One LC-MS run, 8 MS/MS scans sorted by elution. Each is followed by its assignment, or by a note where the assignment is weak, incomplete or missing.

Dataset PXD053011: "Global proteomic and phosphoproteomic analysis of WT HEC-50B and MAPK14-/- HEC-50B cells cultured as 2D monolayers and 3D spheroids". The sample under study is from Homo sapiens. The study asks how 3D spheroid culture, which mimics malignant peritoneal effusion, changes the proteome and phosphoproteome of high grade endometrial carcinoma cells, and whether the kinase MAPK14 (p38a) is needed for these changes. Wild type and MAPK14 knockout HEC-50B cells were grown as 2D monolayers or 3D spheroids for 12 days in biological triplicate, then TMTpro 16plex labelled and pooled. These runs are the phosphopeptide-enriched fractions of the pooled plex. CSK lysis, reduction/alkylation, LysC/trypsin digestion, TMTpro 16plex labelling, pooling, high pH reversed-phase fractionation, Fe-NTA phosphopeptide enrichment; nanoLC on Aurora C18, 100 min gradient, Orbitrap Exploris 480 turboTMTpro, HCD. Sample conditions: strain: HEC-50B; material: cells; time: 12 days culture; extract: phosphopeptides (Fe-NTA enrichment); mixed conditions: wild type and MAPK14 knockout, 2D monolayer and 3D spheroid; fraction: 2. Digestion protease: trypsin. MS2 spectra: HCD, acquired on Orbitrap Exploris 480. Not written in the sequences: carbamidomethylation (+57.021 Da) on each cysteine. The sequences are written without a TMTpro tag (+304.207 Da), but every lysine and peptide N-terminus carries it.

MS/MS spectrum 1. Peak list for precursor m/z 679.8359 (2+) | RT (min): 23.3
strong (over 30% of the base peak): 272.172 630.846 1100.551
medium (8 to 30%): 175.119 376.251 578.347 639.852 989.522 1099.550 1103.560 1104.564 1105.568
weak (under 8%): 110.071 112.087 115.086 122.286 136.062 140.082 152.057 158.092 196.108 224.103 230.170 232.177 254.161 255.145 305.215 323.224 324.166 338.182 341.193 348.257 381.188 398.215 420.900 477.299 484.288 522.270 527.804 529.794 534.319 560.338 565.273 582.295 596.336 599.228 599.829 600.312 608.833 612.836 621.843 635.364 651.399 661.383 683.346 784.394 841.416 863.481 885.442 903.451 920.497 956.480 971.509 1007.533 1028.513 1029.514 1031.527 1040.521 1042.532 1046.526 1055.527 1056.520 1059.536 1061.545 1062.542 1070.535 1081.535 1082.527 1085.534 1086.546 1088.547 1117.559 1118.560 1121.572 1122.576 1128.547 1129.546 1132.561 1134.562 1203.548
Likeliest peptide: ATTTPSGS[Phospho]PR
Match probability: 0.99
What each peak is:
  175.119 y1 +R
  272.172 y2 +P
  376.251 b1 +A
  477.299 b2 +T
  578.347 b3 +T
  863.481 b6 +TPS
  920.497 b7 +G
  158.092 y1-NH3
  254.161 y2-H2O
  255.145 y2-NH3
  341.193 y3-H3PO4
  398.215 y4-H3PO4
  582.295 y6-H3PO4
  683.346 y7-H3PO4
  784.394 y8-H3PO4
  885.442 y9-H3PO4
  560.338 b3-H2O
  661.383 b4-H2O
  989.522 b8-H3PO4
  348.257 a1
  630.846 precursor-H3PO4 2+
  112.087 Imm-R-NH3
  305.215 tag ion

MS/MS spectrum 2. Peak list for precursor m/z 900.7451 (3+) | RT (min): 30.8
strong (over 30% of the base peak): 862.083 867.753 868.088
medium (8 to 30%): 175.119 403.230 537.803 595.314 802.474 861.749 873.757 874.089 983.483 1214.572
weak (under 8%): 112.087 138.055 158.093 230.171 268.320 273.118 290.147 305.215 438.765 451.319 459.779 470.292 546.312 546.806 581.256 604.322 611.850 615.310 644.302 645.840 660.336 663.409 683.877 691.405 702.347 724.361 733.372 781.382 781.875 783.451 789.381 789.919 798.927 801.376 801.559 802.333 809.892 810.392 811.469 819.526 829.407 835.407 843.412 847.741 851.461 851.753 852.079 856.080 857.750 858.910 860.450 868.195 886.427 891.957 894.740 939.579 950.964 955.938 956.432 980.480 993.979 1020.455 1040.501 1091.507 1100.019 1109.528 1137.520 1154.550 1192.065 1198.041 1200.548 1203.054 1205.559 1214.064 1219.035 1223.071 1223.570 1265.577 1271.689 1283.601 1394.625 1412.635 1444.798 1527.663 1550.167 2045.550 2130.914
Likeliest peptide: RTEARSS[Phospho]DEENGPPSSPDLDR via the M+1 peak
Match probability: 0.65
Runners-up: RTEARS[Phospho]SDEENGPPSSPDLDR via the M+1 peak (confidence 0.30)
The peaks do not settle the modification site.
What each peak is, assuming the first:
  175.119 y1 +R
  290.147 y2 +D
  403.230 y3 +L
  615.310 y5 +PD
  702.347 y6 +S
  789.381 y7 +S
  886.427 y8 +P
  983.483 y9 +P
  1040.501 y10 +G
  1154.550 y11 +N
  1283.601 y12 +E
  1412.635 y13 +E
  1527.663 y14 +D
  691.405 b3 +RTE
  459.779 b5 2+ +AR
  644.302 b8 2+ +SS[Phospho]D
  955.938 b14 2+
  1091.507 b17 2+ +SSP
  1205.559 b19 2+ +DL
  158.093 y1-NH3
  273.118 y2-NH3
  1137.520 y11-NH3
  1265.577 y12-H2O
  1394.625 y13-H2O
  1020.455 y19-H3PO4 2+
  537.803 b7-H3PO4 2+
  595.314 b8-H3PO4 2+
  724.361 b10-H3PO4 2+
  781.382 b11-H3PO4 2+
  809.892 b12-H3PO4 2+
  993.979 b16-H3PO4 2+
  1100.019 b18-H3PO4 2+
  1214.064 b20-H3PO4 2+
  663.409 a3
  867.753 precursor-H3PO4 3+
  894.740 precursor-NH3 3+
  581.256 int(PPSSPD)
  112.087 Imm-R-NH3
  305.215 tag ion
  810.392 b12-H3PO4 2+ iso1
  868.088 precursor-H3PO4 3+ iso1
  956.432 b14 2+ iso1
  1214.572 b20-H3PO4 2+ iso1

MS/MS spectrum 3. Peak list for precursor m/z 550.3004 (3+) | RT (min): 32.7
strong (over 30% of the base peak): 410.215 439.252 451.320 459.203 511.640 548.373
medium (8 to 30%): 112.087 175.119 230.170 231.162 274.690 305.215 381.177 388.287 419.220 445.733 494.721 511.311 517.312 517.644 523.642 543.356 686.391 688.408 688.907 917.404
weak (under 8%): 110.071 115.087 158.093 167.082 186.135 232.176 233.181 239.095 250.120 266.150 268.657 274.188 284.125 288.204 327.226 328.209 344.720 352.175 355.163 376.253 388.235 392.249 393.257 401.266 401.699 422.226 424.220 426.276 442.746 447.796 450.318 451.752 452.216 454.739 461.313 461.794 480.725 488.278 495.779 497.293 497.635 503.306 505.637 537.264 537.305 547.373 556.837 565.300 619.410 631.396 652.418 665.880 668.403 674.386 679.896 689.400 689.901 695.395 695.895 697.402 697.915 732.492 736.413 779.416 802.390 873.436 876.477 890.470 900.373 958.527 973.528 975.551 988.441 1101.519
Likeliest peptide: RVPPPALS[Phospho]RDR via the M+1 peak
Match probability: 0.45
What each peak is:
  175.119 y1 +R
  461.313 b1 +R
  231.162 b1 2+
  426.276 b5 2+
  461.794 b6 2+ +A
  158.093 y1-NH3
  495.779 y9-H3PO4 2+
  543.356 b2-NH3
  688.408 b10-H3PO4 2+
  517.312 precursor-H3PO4 3+
  112.087 Imm-R-NH3
  305.215 tag ion
  517.644 precursor-H3PO4 3+ iso1
  688.907 b10-H3PO4 2+ iso1

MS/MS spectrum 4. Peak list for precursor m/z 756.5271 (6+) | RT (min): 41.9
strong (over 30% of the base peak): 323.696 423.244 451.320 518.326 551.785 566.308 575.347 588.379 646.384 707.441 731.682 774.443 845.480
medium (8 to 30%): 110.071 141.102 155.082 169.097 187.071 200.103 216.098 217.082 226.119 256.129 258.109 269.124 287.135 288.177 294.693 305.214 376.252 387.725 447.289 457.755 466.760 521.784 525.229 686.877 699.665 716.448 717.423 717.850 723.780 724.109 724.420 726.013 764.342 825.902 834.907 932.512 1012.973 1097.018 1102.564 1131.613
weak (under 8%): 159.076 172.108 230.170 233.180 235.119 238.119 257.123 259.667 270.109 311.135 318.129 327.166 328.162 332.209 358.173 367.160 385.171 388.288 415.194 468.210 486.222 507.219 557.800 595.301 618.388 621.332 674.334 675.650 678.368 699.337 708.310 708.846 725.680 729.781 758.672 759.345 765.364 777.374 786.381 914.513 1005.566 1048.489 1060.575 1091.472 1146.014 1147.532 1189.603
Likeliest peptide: AAAGAQASQAQLGEAAGPASETPAGTES[Phospho]PHSSASPCQEHK via the M+1 peak
Match probability: 0.70
Runners-up: AAAGAQASQAQLGEAAGPASETPAGT[Phospho]ESPHSSASPCQEHK via the M+1 peak (confidence 0.10); AAAGAQASQAQLGEAAGPASETPAGTESPHS[Phospho]SASPCQEHK via the M+1 peak (confidence 0.10)
The peaks do not settle the modification site.
What each peak is, assuming the first:
  451.320 y1 +K
  588.379 y2 +H
  294.693 y2 2+
  717.423 y3 +E
  423.244 y4 2+ +Q
  1102.564 y6 +PC
  551.785 y6 2+
  1189.603 y7 +S
  595.301 y7 2+
  674.334 y9 2+ +SA
  717.850 y10 2+ +S
  786.381 y11 2+ +H
  834.907 y12 2+ +P
  708.310 y16 3+
  1146.014 y18 2+ +PA
  764.342 y18 3+
  376.252 b1 +A
  447.289 b2 +A
  518.326 b3 +A
  575.347 b4 +G
  646.384 b5 +A
  774.443 b6 +Q
  845.480 b7 +A
  932.512 b8 +S
  1060.575 b9 +Q
  1131.613 b10 +A
  708.846 y10-H2O 2+
  777.374 y11-H2O 2+
  825.902 y12-H2O 2+
  1012.973 y16-H3PO4 2+
  1048.489 y17-H3PO4 2+
  1097.018 y18-H3PO4 2+
  618.388 a5
  141.102 int(PA-CO)
  155.082 int(GP)
  159.076 int(AS)
  169.097 int(PA)
  172.108 int(AQ-CO)
  187.071 int(GE)
  200.103 int(AQ)
  216.098 int(SQ)
  217.082 int(SE)
  226.119 int(AGP)
  235.119 int(PH)
  238.119 int(PAS-H2O)
  256.129 int(PAS)
  257.123 int(GAQ)
  258.109 int(QE)
  269.124 int(QAS-H2O)
  287.135 int(QAS)
  318.129 int(SET)
  327.166 int(TPAG)
  328.162 int(QAQ)
  358.173 int(AQAS)
  385.171 int(PASE)
  415.194 int(QASQ)
  486.222 int(PASET)
  110.071 Imm-H
  305.214 tag ion

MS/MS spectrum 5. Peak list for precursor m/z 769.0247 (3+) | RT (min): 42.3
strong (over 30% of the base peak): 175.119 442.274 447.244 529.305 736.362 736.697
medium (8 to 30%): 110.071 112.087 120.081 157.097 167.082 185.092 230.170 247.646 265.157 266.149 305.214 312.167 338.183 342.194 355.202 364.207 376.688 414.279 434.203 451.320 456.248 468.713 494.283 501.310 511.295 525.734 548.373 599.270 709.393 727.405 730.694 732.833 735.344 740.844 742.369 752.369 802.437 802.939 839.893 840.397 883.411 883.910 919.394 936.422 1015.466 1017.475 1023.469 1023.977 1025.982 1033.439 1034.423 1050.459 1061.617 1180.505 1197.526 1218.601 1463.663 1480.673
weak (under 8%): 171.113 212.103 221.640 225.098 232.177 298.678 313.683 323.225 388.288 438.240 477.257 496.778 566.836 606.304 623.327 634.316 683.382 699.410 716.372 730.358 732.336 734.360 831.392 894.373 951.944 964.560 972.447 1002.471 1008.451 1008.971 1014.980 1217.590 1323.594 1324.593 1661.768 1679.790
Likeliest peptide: HSPTPSVFNS[Phospho]DEERYR
Match probability: 0.99
What each peak is:
  175.119 y1 +R
  338.183 y2 +Y
  494.283 y3 +R
  247.646 y3 2+
  623.327 y4 +E
  312.167 y4 2+
  752.369 y5 +E
  376.688 y5 2+
  434.203 y6 2+ +D
  442.274 b1 +H
  221.640 b1 2+
  529.305 b2 +S
  265.157 b2 2+
  313.683 b3 2+ +P
  727.405 b4 +T
  364.207 b4 2+
  456.248 b6 2+ +PS
  477.257 y3-NH3
  606.304 y4-NH3
  734.360 y5-H2O
  735.344 y5-NH3
  936.422 y7-H3PO4
  468.713 y7-H3PO4 2+
  1050.459 y8-H3PO4
  525.734 y8-H3PO4 2+
  1197.526 y9-H3PO4
  599.270 y9-H3PO4 2+
  1480.673 y12-H3PO4
  740.844 y12-H3PO4 2+
  839.893 y14-H3PO4 2+
  883.411 y15-H3PO4 2+
  511.295 b2-H2O
  709.393 b4-H2O
  355.202 b4-H2O 2+
  447.244 b6-H2O 2+
  496.778 b7-H2O 2+
  414.279 a1
  501.310 a2
  699.410 a4
  736.362 precursor-H3PO4 3+
  157.097 int(SP-CO)
  167.082 int(SP-H2O)
  185.092 int(SP)
  110.071 Imm-H
  112.087 Imm-R-NH3
  120.081 Imm-F
  305.214 tag ion
  736.697 precursor-H3PO4 3+ iso1
  840.397 y14-H3PO4 2+ iso1
  883.910 y15-H3PO4 2+ iso1

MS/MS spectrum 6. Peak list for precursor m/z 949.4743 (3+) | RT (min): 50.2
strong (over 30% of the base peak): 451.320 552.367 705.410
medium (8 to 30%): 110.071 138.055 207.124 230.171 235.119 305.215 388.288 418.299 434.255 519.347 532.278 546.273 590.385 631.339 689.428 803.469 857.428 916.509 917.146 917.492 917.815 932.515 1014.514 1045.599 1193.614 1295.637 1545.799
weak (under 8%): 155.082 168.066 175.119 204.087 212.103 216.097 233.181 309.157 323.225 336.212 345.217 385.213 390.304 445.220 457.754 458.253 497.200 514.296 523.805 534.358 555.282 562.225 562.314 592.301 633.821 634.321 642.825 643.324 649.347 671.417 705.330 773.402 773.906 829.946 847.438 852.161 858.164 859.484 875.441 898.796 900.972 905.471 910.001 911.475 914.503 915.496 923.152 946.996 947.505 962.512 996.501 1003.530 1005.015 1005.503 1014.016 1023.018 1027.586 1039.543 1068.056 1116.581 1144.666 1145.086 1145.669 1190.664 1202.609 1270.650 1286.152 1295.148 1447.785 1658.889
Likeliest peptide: LTADPGGSSETSS[Phospho]QVLENHTK
Match probability: 0.25
Runners-up: LTADPGGSSETS[Phospho]SQVLENHTK (confidence 0.25); LTADPGGSS[Phospho]ETSSQVLENHTK (confidence 0.20); LTADPGGSSET[Phospho]SSQVLENHTK (confidence 0.20)
The peaks do not settle the modification site.
What each peak is, assuming the first:
  451.320 y1 +K
  552.367 y2 +T
  689.428 y3 +H
  345.217 y3 2+
  803.469 y4 +N
  932.515 y5 +E
  1045.599 y6 +L
  1144.666 y7 +V
  418.299 b1 +L
  519.347 b2 +T
  590.385 b3 +A
  705.410 b4 +D
  859.484 b6 +PG
  916.509 b7 +G
  1003.530 b8 +S
  534.358 y2-H2O
  671.417 y3-H2O
  336.212 y3-H2O 2+
  914.503 y5-H2O
  457.754 y5-H2O 2+
  1027.586 y6-H2O
  514.296 y6-H2O 2+
  390.304 a1
  155.082 int(PG)
  212.103 int(PGG)
  110.071 Imm-H
  305.215 tag ion
  1145.669 y7 iso1

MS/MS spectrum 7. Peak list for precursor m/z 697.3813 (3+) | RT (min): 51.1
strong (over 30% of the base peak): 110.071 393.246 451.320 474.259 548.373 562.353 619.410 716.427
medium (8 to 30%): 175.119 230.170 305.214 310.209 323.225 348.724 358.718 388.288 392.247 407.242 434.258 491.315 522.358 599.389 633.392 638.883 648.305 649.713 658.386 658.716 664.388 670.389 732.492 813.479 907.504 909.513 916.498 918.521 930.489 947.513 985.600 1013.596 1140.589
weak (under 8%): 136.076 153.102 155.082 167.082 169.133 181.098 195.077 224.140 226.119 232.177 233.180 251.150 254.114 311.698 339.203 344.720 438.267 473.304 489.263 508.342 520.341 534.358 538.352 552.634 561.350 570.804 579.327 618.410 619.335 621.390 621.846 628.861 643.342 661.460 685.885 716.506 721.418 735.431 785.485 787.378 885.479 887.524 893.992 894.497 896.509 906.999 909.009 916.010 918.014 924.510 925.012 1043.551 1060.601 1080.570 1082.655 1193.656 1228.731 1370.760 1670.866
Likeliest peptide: EIREDLPVNT[Phospho]SK via the M+1 peak
Match probability: 0.45
Runners-up: EIREDLPVNTS[Phospho]K via the M+1 peak (confidence 0.40)
The peaks do not settle the modification site.
What each peak is, assuming the first:
  451.320 y1 +K
  538.352 y2 +S
  434.258 b1 +E
  947.513 b5
  474.259 b5 2+
  1060.601 b6 +L
  579.327 b7 2+ +P
  628.861 b8 2+ +V
  1370.760 b9 +N
  685.885 b9 2+
  520.341 y2-H2O
  621.390 y3-H3PO4
  735.431 y4-H3PO4
  930.489 b5-NH3
  664.388 precursor-H3PO4 3+
  305.214 tag ion

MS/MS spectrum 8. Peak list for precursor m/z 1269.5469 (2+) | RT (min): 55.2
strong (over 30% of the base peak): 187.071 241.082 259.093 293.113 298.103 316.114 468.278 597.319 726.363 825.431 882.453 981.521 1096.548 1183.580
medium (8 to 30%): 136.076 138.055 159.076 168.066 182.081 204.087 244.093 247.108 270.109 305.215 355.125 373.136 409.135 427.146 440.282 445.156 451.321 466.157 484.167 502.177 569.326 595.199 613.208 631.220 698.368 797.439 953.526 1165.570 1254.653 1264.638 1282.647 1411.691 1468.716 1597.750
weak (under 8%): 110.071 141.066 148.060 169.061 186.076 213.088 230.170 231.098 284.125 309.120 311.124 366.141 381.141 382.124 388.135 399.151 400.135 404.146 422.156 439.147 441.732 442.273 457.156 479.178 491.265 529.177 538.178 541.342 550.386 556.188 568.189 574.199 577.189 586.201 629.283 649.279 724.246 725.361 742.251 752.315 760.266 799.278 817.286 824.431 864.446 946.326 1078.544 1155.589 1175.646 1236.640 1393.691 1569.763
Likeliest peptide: YEEVGVDSVEGEGEEEGEEY
Match probability: 0.99
What each peak is:
  182.081 y1 +Y
  311.124 y2 +E
  468.278 b1 +Y
  597.319 b2 +E
  726.363 b3 +E
  825.431 b4 +V
  882.453 b5 +G
  981.521 b6 +V
  1096.548 b7 +D
  1183.580 b8 +S
  1282.647 b9 +V
  1411.691 b10 +E
  1468.716 b11 +G
  1597.750 b12 +E
  293.113 y2-H2O
  422.156 y3-H2O
  479.178 y4-H2O
  864.446 b5-H2O
  1078.544 b7-H2O
  1165.570 b8-H2O
  1264.638 b9-H2O
  1393.691 b10-H2O
  440.282 a1
  569.326 a2
  698.368 a3
  797.439 a4
  953.526 a6
  1155.589 a8
  1254.653 a9
  1569.763 a12
  159.076 int(EG-CO)
  169.061 int(EG-H2O)
  187.071 int(EG)
  231.098 int(EE-CO)
  241.082 int(EE-H2O)
  244.093 int(GEG)
  259.093 int(EE)
  298.103 int(EGE-H2O)
  316.114 int(EGE)
  373.136 int(EGEG)
  388.135 int(EEE)
  445.156 int(EGEE)
  136.076 Imm-Y
  305.215 tag ion